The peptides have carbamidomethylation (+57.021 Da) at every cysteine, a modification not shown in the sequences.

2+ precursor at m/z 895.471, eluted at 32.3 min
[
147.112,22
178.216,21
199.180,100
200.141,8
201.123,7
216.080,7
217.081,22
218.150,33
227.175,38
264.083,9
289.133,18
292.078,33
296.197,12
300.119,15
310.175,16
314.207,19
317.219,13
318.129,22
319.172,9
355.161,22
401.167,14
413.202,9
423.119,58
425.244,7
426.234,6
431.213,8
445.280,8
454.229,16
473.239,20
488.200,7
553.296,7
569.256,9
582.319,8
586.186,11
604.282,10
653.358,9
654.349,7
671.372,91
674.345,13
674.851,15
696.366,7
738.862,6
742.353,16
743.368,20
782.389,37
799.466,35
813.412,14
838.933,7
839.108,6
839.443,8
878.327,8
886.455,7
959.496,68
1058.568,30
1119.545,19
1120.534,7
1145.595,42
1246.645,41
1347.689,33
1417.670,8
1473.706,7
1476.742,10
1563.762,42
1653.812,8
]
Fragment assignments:
y1+: 147.112
y2+: 218.150
y3+: 317.219
y4+: 445.280
y6+: 671.372
y7+: 799.466
y8+: 959.496
y9+: 1058.568
y10+: 1145.595
y11+: 1246.645
y12+: 1347.689
y12++: 674.345
y13+: 1476.742
y13++: 738.862
y14+: 1563.762
y14++: 782.389
y15++: 838.933
b2+: 227.175
b3+: 314.207
b13+: 1473.706
y2-H2O+: 200.141
y2-NH3+: 201.123
y6-H2O+: 653.358
y6-NH3+: 654.349
b3-H2O+: 296.197
b4-H2O+: 425.244
b15-H2O++: 813.412
a2+: 199.180
parent-H2O++: 886.455
int SE: 217.081
int CK: 289.133
int SET-H2O: 300.119
int SET: 318.129
int PEQ: 355.161
int ISET: 431.213
int PEQV: 454.229
y12++ M+1: 674.851
Sequence: LISETTSVCKPEQVAK (confident, 99%)
Modifications: only the fixed ones; Elemental formula: C76H132N20O27S; Cleavages seen: 14 of 15; Protein: 3-ketodihydrosphingosine reductase (KDSR, Q06136); Protein's organism: Homo sapiens; Measured neutral mass: 1788.927 Da; Stretches of unproven order: P11-E12

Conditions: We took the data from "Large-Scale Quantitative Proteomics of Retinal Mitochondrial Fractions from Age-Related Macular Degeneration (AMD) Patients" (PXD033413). Sampled organism(s): Homo sapiens. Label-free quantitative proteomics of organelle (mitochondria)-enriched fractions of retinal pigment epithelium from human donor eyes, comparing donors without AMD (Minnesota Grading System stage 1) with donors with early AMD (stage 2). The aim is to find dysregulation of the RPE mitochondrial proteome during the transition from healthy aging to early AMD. The sample: material: retinal pigment epithelium, organelle-enriched fraction; clinical group: early AMD (Minnesota Grading System stage 2). Proteins were cut into peptides with trypsin. Instrument = Orbitrap Fusion Lumos.